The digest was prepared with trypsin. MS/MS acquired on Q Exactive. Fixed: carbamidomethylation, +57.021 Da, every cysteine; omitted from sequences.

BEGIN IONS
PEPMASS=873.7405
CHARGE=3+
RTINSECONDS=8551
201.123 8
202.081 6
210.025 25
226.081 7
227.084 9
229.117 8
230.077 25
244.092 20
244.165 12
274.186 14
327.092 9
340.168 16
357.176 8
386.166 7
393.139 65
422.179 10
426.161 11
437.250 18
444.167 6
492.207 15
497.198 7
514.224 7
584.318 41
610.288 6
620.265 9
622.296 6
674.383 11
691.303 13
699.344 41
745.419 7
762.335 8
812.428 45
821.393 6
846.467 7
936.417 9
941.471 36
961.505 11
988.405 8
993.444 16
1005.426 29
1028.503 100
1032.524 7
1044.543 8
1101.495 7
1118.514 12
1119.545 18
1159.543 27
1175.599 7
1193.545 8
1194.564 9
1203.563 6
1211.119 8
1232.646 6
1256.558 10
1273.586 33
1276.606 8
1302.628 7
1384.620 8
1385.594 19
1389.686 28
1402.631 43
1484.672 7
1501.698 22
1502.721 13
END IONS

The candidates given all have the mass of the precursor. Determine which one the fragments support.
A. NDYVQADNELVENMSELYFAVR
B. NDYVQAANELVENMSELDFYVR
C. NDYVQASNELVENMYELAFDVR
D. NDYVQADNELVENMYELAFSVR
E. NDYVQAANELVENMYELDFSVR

Option: B; peptide: NDYVQAANELVENMSELDFYVR.

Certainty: 99%
Fragment annotation: 274.186 y_2, 437.250 y_3, 584.318 y_4, 699.344 y_5, 812.428 y_6, 941.471 y_7, 1028.503 y_8, 1159.543 y_9, 1273.586 y_10, 1402.631 y_11, 1501.698 y_12, 230.077 b_2, 393.139 b_3, 492.207 b_4, 620.265 b_5, 691.303 b_6, 762.335 b_7, 1005.426 b_9, 1118.514 b_10, 1256.558 y_10-NH3, 1384.620 y_11-H2O, 1385.594 y_11-NH3, 1484.672 y_12-NH3, 988.405 b_9-NH3, 202.081 a_2, 201.123 internal VE-CO, 226.081 internal NE-H2O, 229.117 internal VE, 244.092 internal NE, 357.176 internal NEL, 386.166 internal AANE